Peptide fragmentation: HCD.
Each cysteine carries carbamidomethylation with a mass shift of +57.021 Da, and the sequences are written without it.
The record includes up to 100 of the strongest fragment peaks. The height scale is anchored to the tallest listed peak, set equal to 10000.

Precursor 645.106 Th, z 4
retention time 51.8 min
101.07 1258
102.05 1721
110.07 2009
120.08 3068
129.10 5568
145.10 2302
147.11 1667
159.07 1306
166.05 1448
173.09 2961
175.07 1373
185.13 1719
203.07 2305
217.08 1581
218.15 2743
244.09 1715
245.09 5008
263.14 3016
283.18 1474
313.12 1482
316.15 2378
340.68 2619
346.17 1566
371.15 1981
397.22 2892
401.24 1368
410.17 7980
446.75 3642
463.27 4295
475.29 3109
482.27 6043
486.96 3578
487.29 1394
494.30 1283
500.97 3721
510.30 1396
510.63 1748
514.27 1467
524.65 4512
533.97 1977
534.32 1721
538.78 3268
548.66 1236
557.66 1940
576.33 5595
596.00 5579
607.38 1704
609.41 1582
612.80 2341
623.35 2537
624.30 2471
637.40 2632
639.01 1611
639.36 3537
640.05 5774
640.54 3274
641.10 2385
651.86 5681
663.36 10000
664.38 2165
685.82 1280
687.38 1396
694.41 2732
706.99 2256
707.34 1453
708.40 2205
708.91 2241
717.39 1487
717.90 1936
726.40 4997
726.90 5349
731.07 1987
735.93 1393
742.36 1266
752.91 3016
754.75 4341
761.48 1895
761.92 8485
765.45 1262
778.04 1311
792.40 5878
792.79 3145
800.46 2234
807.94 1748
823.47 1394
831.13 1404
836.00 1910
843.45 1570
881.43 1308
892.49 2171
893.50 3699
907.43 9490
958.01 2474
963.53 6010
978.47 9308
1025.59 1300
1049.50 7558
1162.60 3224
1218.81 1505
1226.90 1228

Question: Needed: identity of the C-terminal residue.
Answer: The residue is lysine (K).

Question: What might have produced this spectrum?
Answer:
1. SDIAHRIVAPGKGILAADESTGSIAK: 99%

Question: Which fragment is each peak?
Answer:
102.05 Imm-E
110.07 Imm-H
129.10 y1-H2O
147.11 y1
159.07 internal-TG
175.07 a2
185.13 internal-IA
203.07 b2
217.08 internal-ES
218.15 y2
283.18 internal-PGK
316.15 b3
340.68 b6++
397.22 b7++
401.24 y4-NH3
446.75 b8++
475.29 y5
482.27 b9++
510.30 b15+++
510.63 b15+++ isotope
533.97 b16+++
557.66 b17+++
576.33 y6
596.00 b18+++
623.35 b12++
639.01 b19+++
651.86 b13++
663.36 y7
708.40 b14++
731.07 y22+++
754.75 y23+++
792.40 y8
800.46 b16++
807.94 y17++
836.00 b17++
843.45 y18++
892.49 b8
893.50 b18++
907.43 y9
958.01 b19++
963.53 b9
978.47 y10
1049.50 y11
1162.60 y12

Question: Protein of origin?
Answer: Fructose-bisphosphate aldolase A (ALDOA, P04075), residues 17 to 42.